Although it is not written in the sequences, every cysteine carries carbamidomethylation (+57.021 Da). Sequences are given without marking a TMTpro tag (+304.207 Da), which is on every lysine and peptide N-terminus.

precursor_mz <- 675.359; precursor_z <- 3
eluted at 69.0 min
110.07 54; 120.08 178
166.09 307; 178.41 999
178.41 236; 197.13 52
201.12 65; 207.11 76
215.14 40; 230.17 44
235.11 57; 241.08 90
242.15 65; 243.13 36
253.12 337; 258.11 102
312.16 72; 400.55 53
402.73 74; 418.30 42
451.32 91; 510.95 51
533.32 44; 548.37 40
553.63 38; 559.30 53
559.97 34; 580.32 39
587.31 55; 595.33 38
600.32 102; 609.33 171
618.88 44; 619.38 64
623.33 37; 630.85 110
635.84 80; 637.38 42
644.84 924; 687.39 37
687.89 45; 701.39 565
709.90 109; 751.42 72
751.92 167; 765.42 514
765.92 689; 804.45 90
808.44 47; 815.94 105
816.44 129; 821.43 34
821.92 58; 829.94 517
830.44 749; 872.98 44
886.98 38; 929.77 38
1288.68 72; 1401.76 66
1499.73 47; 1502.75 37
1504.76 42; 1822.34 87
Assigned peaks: 120.08 [immonium F] | 166.09 [y(1)] | 201.12 [IS internal] | 215.14 [EI-CO internal] | 235.11 [y(2)-H2O] | 242.15 [LQ internal] | 243.13 [EI internal] | 253.12 [y(2)] | 258.11 [QE internal] | 402.73 [b(4)^2] | 418.30 [b(1)] | 533.32 [b(2)] | 600.32 [b(9)-H2O^2] | 609.33 [b(9)^2] | 635.84 [b(10)-H2O^2] | 644.84 [b(10)^2] | 701.39 [b(11)^2] | 765.42 [b(12)^2] | 765.92 [b(12)^2+i] | 804.45 [b(4)] | 821.43 [b(13)-NH3^2] | 829.94 [b(13)^2] | 830.44 [b(13)^2+i] | 1288.68 [b(10)] | 1401.76 [b(11)]
Candidate: LDRDPASGTALQEISF
Confidence: very high
PTMs: only the fixed ones
Elemental formula: C82[13C]7H143N21[15N]2O30
Calculated monoisotopic mass: 2023.0547 Da
Bonds covered: 10 of 15
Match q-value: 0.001
Protein match: Cytoplasmic dynein 1 heavy chain 1 (DYNC1H1, Q14204)
Protein positions: 262-277

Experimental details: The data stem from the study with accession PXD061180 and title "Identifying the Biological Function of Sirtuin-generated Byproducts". Sample organism: Homo sapiens. Experimental condition: strain: HCT116; material: cell lysate; extract: soluble fraction after 48-58 °C heat gradient; multiplexed treatments: water control, O-acetyl-ADP-ribose, ADP-ribose, nicotinamide, NAD, AMP (1 mM each). Proteolytic enzyme: trypsin. Mass spectrometer: Orbitrap Fusion Lumos. Fragmentation method: HCD.